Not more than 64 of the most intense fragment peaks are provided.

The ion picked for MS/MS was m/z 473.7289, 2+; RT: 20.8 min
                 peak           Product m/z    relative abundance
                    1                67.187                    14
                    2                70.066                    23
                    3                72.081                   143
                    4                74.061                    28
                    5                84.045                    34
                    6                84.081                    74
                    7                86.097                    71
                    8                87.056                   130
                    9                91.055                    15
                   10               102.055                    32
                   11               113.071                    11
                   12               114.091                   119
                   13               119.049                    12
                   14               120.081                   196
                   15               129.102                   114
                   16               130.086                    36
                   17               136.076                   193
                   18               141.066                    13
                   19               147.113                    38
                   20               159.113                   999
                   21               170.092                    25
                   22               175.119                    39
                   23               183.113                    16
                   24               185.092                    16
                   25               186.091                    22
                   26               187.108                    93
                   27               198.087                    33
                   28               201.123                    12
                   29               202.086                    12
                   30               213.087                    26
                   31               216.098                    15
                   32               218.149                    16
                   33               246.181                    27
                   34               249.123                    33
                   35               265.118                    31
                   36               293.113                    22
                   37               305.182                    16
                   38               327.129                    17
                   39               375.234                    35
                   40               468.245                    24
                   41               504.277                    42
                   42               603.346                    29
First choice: SVYEYSAK
Reliability: very high
Molecular formula: C43H63N9O15; Theoretical neutral mass: 945.4444 Da; Error: -1.2 ppm; Share of listed intensity explained: 65%; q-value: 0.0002; Species: Priestia megaterium; Stretches of unproven order: S1-V2, Y3-E4
Peaks accounted for: 147.113: y_1, 218.149: y_2, 305.182: y_3, 468.245: y_4, 187.108: b_2, 129.102: y_1-H2O, 130.086: y_1-NH3, 201.123: y_2-NH3, 159.113: a_2, 265.118: int. YE-CO, 293.113: int. YE, 72.081: V immonium, 84.045: E-H2O immonium, 84.081: K-NH3 immonium, 102.055: E immonium, 136.076: Y immonium
Likely co-fragmented peptide: GGTEVESLR [z=2] - 175.119: y_1, 216.098: b_3, 375.234: y_3, 504.277: y_4, 603.346: y_5

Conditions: This one is from Priestia megaterium NBRC 15308 = ATCC 14581. Conditions of this sample: strain: NBRC 15308 (ATCC 14581). Digestion of the proteins employed trypsin. Data acquired on Q Exactive.